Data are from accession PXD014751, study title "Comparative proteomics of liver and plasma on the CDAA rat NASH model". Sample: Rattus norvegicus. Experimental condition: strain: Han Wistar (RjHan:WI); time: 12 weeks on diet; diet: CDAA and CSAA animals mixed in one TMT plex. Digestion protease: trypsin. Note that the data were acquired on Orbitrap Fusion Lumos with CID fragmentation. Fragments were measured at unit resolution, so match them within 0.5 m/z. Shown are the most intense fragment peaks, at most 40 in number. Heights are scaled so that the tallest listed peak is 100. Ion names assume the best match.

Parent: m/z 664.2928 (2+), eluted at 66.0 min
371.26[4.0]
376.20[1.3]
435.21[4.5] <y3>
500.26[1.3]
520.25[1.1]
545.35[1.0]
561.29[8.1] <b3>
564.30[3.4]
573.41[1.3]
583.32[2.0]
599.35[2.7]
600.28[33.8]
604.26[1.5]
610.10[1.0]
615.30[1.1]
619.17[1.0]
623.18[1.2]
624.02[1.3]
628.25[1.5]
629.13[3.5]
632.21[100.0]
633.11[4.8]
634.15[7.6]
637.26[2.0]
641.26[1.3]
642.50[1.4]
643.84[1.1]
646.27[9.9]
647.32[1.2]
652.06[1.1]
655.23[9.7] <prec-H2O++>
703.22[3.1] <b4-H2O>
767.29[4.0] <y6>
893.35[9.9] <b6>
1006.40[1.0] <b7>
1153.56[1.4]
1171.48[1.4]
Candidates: {"[+229.1629]-ESDC[+57.0215]GDIM[+15.9949]R": "fairly high"}
Elemental formula: C48[13C]4H87N14[15N]O21S2
Calculated monoisotopic mass: 1326.5747 Da
Backbone bonds with an ion: 3 of 8
From protein: Spermidine/spermine N1-acetyltransferase family member 2 (Sat2, A0A0G2K1J8)
Position in protein: 95-103